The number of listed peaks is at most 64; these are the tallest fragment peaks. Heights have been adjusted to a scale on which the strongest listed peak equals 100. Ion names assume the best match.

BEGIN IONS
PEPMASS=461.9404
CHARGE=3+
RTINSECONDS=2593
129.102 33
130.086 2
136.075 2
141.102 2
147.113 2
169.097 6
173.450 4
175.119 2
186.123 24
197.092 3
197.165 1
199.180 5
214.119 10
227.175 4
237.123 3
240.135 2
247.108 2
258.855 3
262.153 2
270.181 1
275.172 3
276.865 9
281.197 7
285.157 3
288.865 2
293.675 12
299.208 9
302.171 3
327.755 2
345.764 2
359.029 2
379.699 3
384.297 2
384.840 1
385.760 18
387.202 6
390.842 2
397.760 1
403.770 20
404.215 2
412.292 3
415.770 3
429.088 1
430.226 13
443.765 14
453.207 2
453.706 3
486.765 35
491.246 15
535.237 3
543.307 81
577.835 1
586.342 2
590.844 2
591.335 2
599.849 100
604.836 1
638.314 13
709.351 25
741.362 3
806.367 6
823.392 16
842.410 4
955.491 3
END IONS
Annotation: y1 +R at 175.119; y5 at 586.342; y5^2+ at 293.675; y7^2+ +GD at 379.699; y8^2+ +T at 430.226; y9^2+ +L at 486.765; y10^2+ +I at 543.307; y11^2+ +I at 599.849; b2 +GK at 186.123; b3 +I at 299.208; b4 +I at 412.292; y7-17 at 741.362; y8-17 at 842.410; y9-17 at 955.491; y11-18^2+ at 590.844; y11-17^2+ at 591.335; b2-17 at 169.097; b3-18 at 281.197; b3-18^2+ at 141.102; a4 at 384.297; II-28 internal at 199.180; II internal at 227.175
Call: GKIILTGDRPTGR 99%
Mass error: -0.0 ppm
Share of listed intensity explained: 56%
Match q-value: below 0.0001
Neutral mass: 1382.799 Da
Further peaks fit a co-eluting peptide: VNAFSEGAK [z=2] - y1 at 147.113; b2 at 214.119; y3 at 275.172; b3 at 285.157; y4 at 404.215; y5 at 491.246; y6 at 638.314; y7 at 709.351; y8 at 823.392

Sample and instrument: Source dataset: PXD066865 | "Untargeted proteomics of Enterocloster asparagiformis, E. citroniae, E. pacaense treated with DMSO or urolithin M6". Sample details: material: cell lysate; treatment: vehicle (DMSO); time: 4 h. Proteins were cut into peptides with trypsin. MS used: Orbitrap Fusion.